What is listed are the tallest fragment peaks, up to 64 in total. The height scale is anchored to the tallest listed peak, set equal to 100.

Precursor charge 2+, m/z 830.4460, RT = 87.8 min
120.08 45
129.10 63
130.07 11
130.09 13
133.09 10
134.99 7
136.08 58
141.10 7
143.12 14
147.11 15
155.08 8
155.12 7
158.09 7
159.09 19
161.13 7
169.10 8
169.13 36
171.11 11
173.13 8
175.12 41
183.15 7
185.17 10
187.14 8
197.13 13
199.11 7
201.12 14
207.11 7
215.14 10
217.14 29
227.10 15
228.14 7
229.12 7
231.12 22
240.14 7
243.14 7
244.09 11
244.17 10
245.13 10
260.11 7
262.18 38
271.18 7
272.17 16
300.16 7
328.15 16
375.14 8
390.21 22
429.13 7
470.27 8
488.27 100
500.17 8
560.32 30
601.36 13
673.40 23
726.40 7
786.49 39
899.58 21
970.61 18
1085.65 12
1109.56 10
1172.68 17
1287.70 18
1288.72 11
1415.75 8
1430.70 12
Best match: IMQDSDAILLAVGASR 0.99
Mass error: +6.8 ppm | Backbone bonds with an ion: 11 of 15 | Source protein: Putative NAD(P) oxidoreductase, FAD-containing subunit (KsCSTR_46790, Q1PW50) | Location: 280-295 | Precursor neutral mass: 1658.877 Da | Residues the ladder does not order: I1-M2, A11-V12, G13-S15
Peak assignments: 158.09 y1-NH3+, 175.12 y1+, 217.14 a2+, 228.14 internal-AVG, 245.13 b2+, 300.16 internal-DAI, 375.14 internal-MQD, 390.21 y4+, 560.32 y6+, 673.40 y7+, 786.49 y8+, 899.58 y9+, 970.61 y10+, 1085.65 y11+, 1172.68 y12+, 1287.70 y13+, 1415.75 y14+

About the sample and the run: The study covers Candidatus Kuenenia stuttgartensis and Candidatus Brocadia sapporoensis. Recorded for this sample: material: enrichment culture biomass. Enzymatic digestion was performed using trypsin. Instrument: Q Exactive (fragmentation by HCD).